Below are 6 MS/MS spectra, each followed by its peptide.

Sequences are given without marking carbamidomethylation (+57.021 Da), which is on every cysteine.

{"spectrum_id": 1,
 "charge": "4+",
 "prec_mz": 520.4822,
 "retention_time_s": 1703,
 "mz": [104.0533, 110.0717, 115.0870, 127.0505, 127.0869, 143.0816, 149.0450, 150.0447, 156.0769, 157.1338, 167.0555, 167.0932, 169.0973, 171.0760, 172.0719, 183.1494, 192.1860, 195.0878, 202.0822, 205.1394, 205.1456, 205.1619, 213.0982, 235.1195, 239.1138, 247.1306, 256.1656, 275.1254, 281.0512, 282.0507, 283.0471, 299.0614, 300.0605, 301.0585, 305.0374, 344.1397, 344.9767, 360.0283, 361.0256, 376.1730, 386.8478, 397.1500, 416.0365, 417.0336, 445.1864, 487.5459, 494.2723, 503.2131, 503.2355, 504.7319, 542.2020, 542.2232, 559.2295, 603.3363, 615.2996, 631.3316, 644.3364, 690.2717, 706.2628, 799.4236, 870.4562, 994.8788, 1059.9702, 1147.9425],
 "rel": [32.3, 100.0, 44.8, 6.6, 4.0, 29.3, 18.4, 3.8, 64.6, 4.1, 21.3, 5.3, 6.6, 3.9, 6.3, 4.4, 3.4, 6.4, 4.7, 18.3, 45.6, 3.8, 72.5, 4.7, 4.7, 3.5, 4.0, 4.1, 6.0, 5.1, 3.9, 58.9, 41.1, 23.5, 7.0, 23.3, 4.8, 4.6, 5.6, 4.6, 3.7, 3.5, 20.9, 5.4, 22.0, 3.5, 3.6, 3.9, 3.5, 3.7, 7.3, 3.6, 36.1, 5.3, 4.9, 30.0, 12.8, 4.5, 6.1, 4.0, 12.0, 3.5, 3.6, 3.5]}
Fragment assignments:
156.0769: y_1 +H
213.0982: y_2 +G
344.1397: y_3 +M
445.1864: y_4 +T
559.2295: y_5 +N
690.2717: y_6 +M
143.0816: b_2 +AA
256.1656: b_3 +L
494.2723: b_5 +TH
631.3316: b_6 +H
799.4236: b_8 +PA
870.4562: b_9 +A
195.0878: y_2-H2O
542.2020: y_5-NH3
115.0870: a_2
603.3363: a_6
169.0973: int. PA
172.0719: int. NG
202.0822: int. SN
235.1195: int. HP
239.1138: int. TH
247.1306: int. HH-CO
275.1254: int. HH
376.1730: int. THH
104.0533: M immonium
110.0717: H immonium
Hits:
#1 AALTHHPAAM(ox)SNGNMNTMGH	probable
#2 AALTHHPAAMSNGNM(ox)NTMGH	unlikely
Same sequence; the site is what is uncertain.
Modified residues: oxidation on M10; Measured neutral mass: 2077.900 Da

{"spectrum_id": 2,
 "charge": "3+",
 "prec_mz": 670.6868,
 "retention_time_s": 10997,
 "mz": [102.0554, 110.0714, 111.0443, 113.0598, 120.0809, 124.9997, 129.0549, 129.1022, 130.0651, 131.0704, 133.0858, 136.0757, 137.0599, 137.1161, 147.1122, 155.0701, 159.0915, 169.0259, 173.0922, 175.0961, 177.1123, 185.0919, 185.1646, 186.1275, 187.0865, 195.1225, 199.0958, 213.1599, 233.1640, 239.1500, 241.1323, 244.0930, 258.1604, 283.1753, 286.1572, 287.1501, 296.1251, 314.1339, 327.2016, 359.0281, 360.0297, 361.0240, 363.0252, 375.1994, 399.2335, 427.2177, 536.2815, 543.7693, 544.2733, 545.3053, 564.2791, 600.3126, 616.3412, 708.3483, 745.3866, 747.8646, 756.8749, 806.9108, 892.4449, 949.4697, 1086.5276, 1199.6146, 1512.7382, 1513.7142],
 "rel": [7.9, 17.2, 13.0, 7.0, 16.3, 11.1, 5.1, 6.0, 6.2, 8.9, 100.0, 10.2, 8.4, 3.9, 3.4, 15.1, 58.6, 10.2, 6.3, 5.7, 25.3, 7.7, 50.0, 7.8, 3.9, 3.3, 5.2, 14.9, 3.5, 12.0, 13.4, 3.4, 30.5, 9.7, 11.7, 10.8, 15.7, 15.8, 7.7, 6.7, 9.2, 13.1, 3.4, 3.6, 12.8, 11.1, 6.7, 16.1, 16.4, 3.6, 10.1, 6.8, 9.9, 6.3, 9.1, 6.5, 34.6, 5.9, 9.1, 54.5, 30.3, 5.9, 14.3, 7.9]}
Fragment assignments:
545.3053: y_5
616.3412: y_6 +A
745.3866: y_7 +E
892.4449: y_8 +F
949.4697: y_9 +G
1086.5276: y_10 +H
543.7693: y_10++
1199.6146: y_11 +L
600.3126: y_11++
708.3483: y_13++ +SE
1512.7382: y_14 +P
756.8749: y_14++
213.1599: b_2 +LV
399.2335: b_3 +W
747.8646: y_14-H2O++
185.1646: a_2
185.0919: int. PS
258.1604: int. VW-CO
286.1572: int. VW
296.1251: int. PSE-H2O
314.1339: int. PSE
327.2016: int. AAAL
427.2177: int. PSEL
564.2791: int. PSELH
102.0554: E immonium
110.0714: H immonium
120.0809: F immonium
159.0915: W immonium
544.2733: y_10++ iso1
Hits:
#1 LVWVPSELHGFEAAALRD	confident
Modified residues: none; Measured neutral mass: 2009.039 Da

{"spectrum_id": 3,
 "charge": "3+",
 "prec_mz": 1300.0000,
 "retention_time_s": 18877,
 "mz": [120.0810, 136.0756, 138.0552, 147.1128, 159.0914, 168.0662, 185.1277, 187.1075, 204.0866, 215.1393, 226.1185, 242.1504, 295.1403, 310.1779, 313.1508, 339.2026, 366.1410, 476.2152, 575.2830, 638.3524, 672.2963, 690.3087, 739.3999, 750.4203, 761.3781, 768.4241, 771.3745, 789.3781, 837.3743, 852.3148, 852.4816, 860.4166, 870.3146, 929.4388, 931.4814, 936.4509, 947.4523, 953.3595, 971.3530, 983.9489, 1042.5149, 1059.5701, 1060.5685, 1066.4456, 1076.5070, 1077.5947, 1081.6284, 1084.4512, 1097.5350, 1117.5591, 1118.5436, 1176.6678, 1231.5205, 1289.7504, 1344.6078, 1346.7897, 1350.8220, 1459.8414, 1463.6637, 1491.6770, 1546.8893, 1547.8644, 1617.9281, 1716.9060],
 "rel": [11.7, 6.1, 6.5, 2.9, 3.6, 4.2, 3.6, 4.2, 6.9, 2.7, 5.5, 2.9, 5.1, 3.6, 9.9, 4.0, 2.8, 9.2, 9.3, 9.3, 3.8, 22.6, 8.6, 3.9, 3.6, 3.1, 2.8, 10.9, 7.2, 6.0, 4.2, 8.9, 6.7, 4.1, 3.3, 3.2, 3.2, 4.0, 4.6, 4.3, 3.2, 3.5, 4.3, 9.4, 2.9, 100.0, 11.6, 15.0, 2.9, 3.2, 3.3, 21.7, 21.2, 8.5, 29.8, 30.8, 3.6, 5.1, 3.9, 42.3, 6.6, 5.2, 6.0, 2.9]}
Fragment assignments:
147.1128: y_1 +K
310.1779: y_2 +Y
638.3524: y_6
739.3999: y_7 +T
852.4816: y_8 +L
1077.5947: y_10 +PQ
1176.6678: y_11 +V
1289.7504: y_12 +L
1459.8414: y_14 +LG
1546.8893: y_15 +S
1617.9281: y_16 +A
1060.5685: y_10-NH3
187.1075: int. SV
215.1393: int. TL
226.1185: int. PQ
242.1504: int. QL
295.1403: int. PSQ-H2O
313.1508: int. PSQ
339.2026: int. PQL
476.2152: int. PSQY
575.2830: int. PSQYV
690.3087: int. PSQYVD
120.0810: F immonium
136.0756: Y immonium
Hits:
#1 CVAHGCSVTLFLFPSQYVDVASLGLVPQLTGGTLYK	probable
Modified residues: only the fixed ones; Measured neutral mass: 3896.978 Da

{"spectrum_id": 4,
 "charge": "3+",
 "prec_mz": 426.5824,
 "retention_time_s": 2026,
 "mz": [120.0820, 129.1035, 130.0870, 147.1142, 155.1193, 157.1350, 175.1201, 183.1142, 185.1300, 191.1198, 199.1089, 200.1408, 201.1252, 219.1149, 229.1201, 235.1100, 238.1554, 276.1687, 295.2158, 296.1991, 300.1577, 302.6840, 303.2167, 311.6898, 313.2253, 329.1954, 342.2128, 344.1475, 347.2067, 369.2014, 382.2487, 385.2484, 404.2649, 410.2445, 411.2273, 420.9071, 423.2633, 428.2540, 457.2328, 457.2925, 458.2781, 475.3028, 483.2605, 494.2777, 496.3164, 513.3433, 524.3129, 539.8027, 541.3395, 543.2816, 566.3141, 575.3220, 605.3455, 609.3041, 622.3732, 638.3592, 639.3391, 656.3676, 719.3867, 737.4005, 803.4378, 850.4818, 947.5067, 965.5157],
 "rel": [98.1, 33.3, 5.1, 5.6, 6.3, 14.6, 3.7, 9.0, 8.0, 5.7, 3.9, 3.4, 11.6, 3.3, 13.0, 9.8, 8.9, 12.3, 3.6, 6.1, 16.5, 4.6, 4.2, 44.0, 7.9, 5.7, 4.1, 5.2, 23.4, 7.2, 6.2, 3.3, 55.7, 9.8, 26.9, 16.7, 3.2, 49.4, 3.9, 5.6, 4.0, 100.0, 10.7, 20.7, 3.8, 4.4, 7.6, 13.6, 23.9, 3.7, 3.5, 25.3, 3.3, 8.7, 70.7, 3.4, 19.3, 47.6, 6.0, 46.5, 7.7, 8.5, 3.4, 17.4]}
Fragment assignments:
147.1142: y_1 +K
303.2167: y_2 +R
404.2649: y_3 +T
475.3028: y_4 +A
238.1554: y_4++
622.3732: y_5 +F
311.6898: y_5++
737.4005: y_6 +D
369.2014: y_6++
850.4818: y_7 +I
965.5157: y_8 +D
483.2605: y_8++
539.8027: y_9++ +L
575.3220: y_10++ +A
200.1408: b_2 +KA
313.2253: b_3 +L
428.2540: b_4 +D
541.3395: b_5 +I
656.3676: b_6 +D
803.4378: b_7 +F
566.3141: b_10++ +ATR
129.1035: y_1-H2O
130.0870: y_1-NH3
457.2925: y_4-H2O
458.2781: y_4-NH3
605.3455: y_5-NH3
302.6840: y_5-H2O++
719.3867: y_6-H2O
947.5067: y_8-H2O
183.1142: b_2-NH3
295.2158: b_3-H2O
296.1991: b_3-NH3
410.2445: b_4-H2O
411.2273: b_4-NH3
524.3129: b_5-NH3
638.3592: b_6-H2O
639.3391: b_6-NH3
513.3433: a_5
420.9071: precursor-NH3+++
157.1350: int. AL-CO
185.1300: int. AL
191.1198: int. FA-CO
201.1252: int. LD-CO
219.1149: int. FA
229.1201: int. LD
300.1577: int. ALD
329.1954: int. ATR
344.1475: int. DID
457.2328: int. LDID
120.0820: F immonium
Hits:
#1 KALDIDFATRK	confident
Modified residues: none; Measured neutral mass: 1276.725 Da

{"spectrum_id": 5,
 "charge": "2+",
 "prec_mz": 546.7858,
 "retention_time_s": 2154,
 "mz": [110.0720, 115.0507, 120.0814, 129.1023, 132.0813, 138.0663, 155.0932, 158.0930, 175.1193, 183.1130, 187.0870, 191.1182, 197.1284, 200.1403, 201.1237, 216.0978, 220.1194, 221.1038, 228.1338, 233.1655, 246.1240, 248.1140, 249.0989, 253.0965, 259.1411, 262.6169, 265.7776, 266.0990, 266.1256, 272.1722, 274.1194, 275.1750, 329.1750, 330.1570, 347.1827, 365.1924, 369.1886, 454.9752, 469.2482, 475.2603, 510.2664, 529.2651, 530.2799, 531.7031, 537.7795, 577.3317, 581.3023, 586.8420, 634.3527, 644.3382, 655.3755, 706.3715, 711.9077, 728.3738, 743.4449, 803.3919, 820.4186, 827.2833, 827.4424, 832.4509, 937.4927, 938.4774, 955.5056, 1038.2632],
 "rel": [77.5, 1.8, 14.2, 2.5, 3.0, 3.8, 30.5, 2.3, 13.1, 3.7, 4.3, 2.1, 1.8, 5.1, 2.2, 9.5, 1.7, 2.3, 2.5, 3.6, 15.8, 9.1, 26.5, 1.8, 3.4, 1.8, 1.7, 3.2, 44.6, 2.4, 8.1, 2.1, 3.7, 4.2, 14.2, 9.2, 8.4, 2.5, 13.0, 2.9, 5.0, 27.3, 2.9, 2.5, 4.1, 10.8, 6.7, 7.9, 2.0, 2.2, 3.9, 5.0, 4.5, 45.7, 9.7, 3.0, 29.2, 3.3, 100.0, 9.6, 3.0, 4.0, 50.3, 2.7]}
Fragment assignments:
175.1193: y_1 +R
510.2664: y_4 +SFT
581.3023: y_5 +A
728.3738: y_6 +F
827.4424: y_7 +V
955.5056: y_8 +Q
266.1256: b_2 +HQ
365.1924: b_3 +V
158.0930: y_1-NH3
259.1411: y_2-NH3
937.4927: y_8-H2O
938.4774: y_8-NH3
469.2482: y_8-H2O++
248.1140: b_2-H2O
249.0989: b_2-NH3
347.1827: b_3-H2O
537.7795: precursor-H2O++
200.1403: int. QV-CO
228.1338: int. QV
110.0720: H immonium
120.0814: F immonium
Hits:
#1 HQVFASFTR	confident
Modified residues: none; Measured neutral mass: 1091.557 Da

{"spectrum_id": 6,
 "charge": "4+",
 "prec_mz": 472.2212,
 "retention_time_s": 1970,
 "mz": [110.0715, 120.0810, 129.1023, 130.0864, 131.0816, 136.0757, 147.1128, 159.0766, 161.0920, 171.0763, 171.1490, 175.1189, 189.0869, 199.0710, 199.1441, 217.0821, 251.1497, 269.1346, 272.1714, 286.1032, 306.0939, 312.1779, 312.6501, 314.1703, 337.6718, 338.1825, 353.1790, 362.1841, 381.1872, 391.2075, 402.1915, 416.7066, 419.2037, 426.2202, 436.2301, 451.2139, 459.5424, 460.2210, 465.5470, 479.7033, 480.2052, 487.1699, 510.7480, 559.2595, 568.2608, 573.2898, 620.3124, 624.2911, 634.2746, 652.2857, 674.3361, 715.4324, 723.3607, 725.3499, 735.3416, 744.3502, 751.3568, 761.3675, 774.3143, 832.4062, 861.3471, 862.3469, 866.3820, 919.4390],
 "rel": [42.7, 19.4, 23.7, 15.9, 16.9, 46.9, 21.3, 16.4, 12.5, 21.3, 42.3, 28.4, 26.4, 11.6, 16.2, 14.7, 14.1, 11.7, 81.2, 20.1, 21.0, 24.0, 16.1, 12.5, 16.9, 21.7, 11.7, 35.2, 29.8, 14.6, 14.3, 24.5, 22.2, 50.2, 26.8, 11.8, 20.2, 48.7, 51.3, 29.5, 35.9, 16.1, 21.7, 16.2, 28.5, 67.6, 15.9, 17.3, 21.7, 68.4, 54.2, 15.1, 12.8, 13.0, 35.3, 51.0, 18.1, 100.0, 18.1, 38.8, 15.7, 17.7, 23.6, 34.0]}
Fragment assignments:
175.1189: y_1 +R
312.1779: y_2 +H
426.2202: y_3 +N
573.2898: y_4 +F
674.3361: y_5 +T
337.6718: y_5++
761.3675: y_6 +S
381.1872: y_6++
832.4062: y_7 +A
416.7066: y_7++
919.4390: y_8 +S
460.2210: y_8++
510.7480: y_9++ +T
568.2608: y_10++ +D
402.1915: b_3 +MNR
652.2857: b_5 +YS
751.3568: b_6 +V
866.3820: b_7 +D
451.2139: y_8-H2O++
559.2595: y_10-H2O++
634.2746: b_5-H2O
624.2911: a_5
723.3607: a_6
131.0816: int. SA-CO
159.0766: int. SA
161.0920: int. TS-CO
171.0763: int. TS-H2O
189.0869: int. TS
199.0710: int. DT-H2O
217.0821: int. DT
110.0715: H immonium
120.0810: F immonium
136.0757: Y immonium
Hits:
#1 MNRYSVDTSASTFNHR	confident
Modified residues: none; Measured neutral mass: 1884.856 Da

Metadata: Biological source: Homo sapiens. The method of fragmentation was HCD.